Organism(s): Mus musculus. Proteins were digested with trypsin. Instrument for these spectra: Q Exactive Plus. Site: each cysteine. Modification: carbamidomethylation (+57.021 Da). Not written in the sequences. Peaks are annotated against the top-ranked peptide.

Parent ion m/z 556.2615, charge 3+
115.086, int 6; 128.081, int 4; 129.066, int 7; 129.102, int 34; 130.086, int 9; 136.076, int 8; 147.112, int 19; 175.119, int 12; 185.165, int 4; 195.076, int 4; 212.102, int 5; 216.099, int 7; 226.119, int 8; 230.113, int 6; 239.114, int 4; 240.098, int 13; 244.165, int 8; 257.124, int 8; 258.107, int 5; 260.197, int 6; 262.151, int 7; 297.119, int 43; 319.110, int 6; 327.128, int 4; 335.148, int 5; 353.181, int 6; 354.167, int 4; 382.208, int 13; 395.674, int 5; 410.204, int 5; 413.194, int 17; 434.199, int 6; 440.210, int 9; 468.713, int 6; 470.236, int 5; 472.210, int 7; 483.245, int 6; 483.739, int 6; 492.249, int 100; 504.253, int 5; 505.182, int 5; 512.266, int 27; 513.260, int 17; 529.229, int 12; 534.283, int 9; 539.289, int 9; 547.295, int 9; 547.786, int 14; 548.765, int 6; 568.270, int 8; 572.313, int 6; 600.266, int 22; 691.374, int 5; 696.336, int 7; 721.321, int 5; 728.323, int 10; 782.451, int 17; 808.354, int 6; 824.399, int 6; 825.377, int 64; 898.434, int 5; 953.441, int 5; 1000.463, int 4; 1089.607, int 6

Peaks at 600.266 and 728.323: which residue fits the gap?
The residue matching the gap of 128.057 is glutamine (Q), residue mass 128.059.

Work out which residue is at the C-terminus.
Arginine (R)

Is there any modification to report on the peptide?
No.

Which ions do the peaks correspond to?
  175.119 y1
  335.148 y2
  472.210 y3
  529.229 y4
  600.266 y5
  728.323 y6
  825.377 y7
  413.194 y7^2
  953.441 y8
  258.107 b2
  808.354 y7-NH3
  468.713 y8-NH3^2
  240.098 b2-H2O
  353.181 b3-H2O
  354.167 b3-NH3
  440.210 b4-H2O
  568.270 b5-H2O
  696.336 b6-H2O
  230.113 a2
  257.124 internal-QAG

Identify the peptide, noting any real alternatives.
QELSQQQPQAGHCR
Reliability: 0.99

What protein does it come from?
E3 ubiquitin-protein ligase SMURF2 (Smurf2, A2A5Z6), residues 381 to 394.

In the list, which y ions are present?
y1, y2, y3, y4, y5, y6, y7 and y8.

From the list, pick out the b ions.
b2.

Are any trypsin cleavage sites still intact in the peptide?
The peptide contains none.